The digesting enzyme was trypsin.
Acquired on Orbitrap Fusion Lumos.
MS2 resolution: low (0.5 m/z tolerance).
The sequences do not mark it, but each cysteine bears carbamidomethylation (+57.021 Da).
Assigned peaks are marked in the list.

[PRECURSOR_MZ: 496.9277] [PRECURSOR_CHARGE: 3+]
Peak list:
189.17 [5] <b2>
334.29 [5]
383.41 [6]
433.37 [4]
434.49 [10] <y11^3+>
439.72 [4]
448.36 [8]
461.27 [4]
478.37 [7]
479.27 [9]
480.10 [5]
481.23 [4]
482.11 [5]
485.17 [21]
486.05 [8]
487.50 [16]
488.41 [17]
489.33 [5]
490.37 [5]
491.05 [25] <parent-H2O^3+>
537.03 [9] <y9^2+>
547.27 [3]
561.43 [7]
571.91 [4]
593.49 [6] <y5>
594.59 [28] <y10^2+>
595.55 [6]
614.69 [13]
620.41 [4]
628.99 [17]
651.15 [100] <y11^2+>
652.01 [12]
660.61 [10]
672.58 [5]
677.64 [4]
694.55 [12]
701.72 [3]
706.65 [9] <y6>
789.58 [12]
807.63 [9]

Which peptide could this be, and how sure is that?
STIDNHDIVIFSK, 0.99